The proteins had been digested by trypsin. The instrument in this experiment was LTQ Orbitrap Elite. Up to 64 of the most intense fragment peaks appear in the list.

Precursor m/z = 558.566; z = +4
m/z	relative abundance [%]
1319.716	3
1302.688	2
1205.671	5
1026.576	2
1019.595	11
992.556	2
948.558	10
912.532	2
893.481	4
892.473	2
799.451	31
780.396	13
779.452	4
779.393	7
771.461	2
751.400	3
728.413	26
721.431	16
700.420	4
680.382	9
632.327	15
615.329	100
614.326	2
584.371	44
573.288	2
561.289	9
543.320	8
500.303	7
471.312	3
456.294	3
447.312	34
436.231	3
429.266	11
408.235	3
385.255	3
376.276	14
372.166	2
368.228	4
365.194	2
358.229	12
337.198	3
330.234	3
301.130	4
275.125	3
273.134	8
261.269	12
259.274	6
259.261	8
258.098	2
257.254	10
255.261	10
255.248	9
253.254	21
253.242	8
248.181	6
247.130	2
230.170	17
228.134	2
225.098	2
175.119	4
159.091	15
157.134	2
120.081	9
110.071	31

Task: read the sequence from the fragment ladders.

The precursor ion at m/z 558.566 carries charge 4+, so its neutral mass is 2230.235 Da.

The y series goes from the C-terminus, and its starting value is water plus a proton (19.018):
y1 376.276: +357.258 = K(+229.16)
y2 447.312: +71.036 = A
y3 584.371: +137.059 = H
y4 721.431: +137.060 = H
y ion 948.558: +227.127 = a gap consistent with A + R, or L/I + N, or Q + V
y ion 1019.595: +71.037 = A
y ion 1205.671: +186.076 = W
y ion 1319.716: +114.045 = N
The whole peptide (MH+) lies 911.53 above the last y ion, matching a gap, left open

b series, read from the N-terminus, starting from a proton (1.007):
b1 358.229: +357.222 = Q with the terminal +229.16
b2 429.266: +71.037 = A
b3 500.303: +71.037 = A
b4 615.329: +115.026 = D
b5 728.413: +113.084 = L/I
b6 799.451: +71.038 = A
b7 912.532: +113.081 = L/I
b8 1026.576: +114.044 = N

So far the sequence reads [TMT6plex]-QAADLALNWA(227.127 Da)HHAK[TMT6plex], with masses in place of the unread parts. L = Leu or Ile.

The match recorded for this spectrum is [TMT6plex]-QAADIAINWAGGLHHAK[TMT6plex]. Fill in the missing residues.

The gap of 227.127 is GGL, calculated 227.127.
The peptide's calculated mass is 2230.238 Da.

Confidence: 99%
Fragment ions: 110.071 imm(H), 159.091 imm(W), 228.134 IN internal, 230.170 tag ion, 247.130 HH-CO internal, 273.134 NW-CO internal, 275.125 HH internal, 301.130 NW internal, 330.234 a1, 358.229 b1, 365.194 GGLH internal, 372.166 NWA internal, 376.276 y1, 429.266 b2, 447.312 y2, 500.303 b3, 584.371 y3, 615.329 b4, 700.420 a5, 721.431 y4, 728.413 b5, 771.461 a6, 799.451 b6, 893.481 y15-NH3^2, 912.532 b7, 948.558 y7, 1019.595 y8, 1026.576 b8, 1205.671 y9, 1302.688 y10-NH3, 1319.716 y10
Probable second peptide in the scan: [TMT6plex]-MAEAFIVHSAPIR/3 at m/z 557.65, with 175.119 y1, 385.255 y3, 456.294 y4, 561.289 b3, 632.327 b4, 680.382 y6, 779.393 b5, 779.452 y7